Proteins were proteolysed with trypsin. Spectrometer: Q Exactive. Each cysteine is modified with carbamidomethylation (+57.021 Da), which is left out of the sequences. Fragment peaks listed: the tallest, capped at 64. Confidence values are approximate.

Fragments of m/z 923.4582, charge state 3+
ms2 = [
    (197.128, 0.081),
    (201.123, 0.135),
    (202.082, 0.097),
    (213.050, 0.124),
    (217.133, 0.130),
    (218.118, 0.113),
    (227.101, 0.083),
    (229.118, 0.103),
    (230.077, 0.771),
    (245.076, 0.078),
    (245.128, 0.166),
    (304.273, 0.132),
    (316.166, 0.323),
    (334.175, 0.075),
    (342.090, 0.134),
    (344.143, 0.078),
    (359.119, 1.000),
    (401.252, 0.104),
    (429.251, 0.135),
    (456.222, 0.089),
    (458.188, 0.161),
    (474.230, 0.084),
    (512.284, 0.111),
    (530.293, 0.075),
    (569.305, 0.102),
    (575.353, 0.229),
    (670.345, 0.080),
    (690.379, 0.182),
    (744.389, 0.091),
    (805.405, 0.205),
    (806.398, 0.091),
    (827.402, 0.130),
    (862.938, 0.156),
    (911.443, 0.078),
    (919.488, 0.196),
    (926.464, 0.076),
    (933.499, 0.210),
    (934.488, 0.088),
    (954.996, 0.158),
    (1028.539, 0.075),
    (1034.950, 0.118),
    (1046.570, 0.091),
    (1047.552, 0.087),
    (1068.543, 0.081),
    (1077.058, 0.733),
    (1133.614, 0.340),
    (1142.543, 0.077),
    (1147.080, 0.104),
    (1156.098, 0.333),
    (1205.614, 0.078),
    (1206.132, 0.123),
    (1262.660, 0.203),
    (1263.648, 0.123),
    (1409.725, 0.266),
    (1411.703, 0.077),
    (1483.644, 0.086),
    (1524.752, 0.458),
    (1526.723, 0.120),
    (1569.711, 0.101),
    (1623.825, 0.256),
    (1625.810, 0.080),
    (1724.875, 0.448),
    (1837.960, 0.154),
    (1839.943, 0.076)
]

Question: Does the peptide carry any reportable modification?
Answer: No, none to report.

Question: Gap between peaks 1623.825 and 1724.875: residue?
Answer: The gap amounts to 101.050; the matching residue is threonine (T) at residue mass 101.048.

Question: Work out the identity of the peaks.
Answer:
ion	m/z
y5+	575.353
y6+	690.379
y7+	805.405
y8+	933.499
y9+	1046.570
y10+	1133.614
y11+	1262.660
y12+	1409.725
y13+	1524.752
y14+	1623.825
y15+	1724.875
y15++	862.938
y16+	1837.960
y16++	919.488
y17++	954.996
y18++	1028.539
y19++	1077.058
y21++	1156.098
y22++	1205.614
b2+	230.077
b3+	359.119
b4+	458.188
y19-NH3++	1068.543
y21-H2O++	1147.080
b2-NH3+	213.050
b3-NH3+	342.090
a2+	202.082
internal-TV	201.123
internal-PF-CO	217.133
internal-EV	229.118
internal-DE	245.076
internal-PF	245.128
internal-PFA	316.166
internal-DEV	344.143
internal-PFAI	429.251

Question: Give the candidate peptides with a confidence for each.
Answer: NDEVGTPFAITVDFESLKDDTVTVR
Confidence: confident

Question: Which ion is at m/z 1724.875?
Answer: What appears at m/z 1724.875 is y15+, namely the last 15 residues (TVDFESLKDDTVTVR), charge 1+.